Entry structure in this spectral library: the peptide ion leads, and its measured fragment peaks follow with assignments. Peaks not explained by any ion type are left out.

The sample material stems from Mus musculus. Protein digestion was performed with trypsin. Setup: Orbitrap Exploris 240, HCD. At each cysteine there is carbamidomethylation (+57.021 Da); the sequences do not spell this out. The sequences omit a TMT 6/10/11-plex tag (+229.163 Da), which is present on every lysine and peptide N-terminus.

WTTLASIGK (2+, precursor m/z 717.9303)
159.089 -- 24 (immonium W)
230.166 -- 1000 (intact tag)
376.270 -- 189 (y_1)
388.248 -- 166 (a_1)
416.243 -- 264 (b_1)
433.290 -- 400 (y_2)
489.294 -- 45 (a_2)
499.279 -- 32 (b_2-H2O)
517.289 -- 229 (b_2)
546.373 -- 187 (y_3)
590.341 -- 70 (a_3)
600.323 -- 72 (b_3-H2O)
618.335 -- 376 (b_3)
633.403 -- 389 (y_4)
686.428 -- 29 (y_5-H2O)
703.419 -- 80 (a_4)
704.438 -- 352 (y_5)
708.922 -- 67 (p-H2O^2+)
709.412 -- 26 (p-NH3^2+)
713.406 -- 64 (b_4-H2O)
731.416 -- 406 (b_4)
802.452 -- 300 (b_5)
817.521 -- 217 (y_6)
861.487 -- 50 (a_6)
871.474 -- 126 (b_6-H2O)
889.483 -- 292 (b_6)
918.566 -- 181 (y_7)
974.570 -- 50 (a_7)
984.555 -- 94 (b_7-H2O)
1001.603 -- 33 (y_8-H2O)
1002.567 -- 59 (b_7)
1019.611 -- 273 (y_8)
1059.588 -- 61 (b_8)
Match confidence: 0.99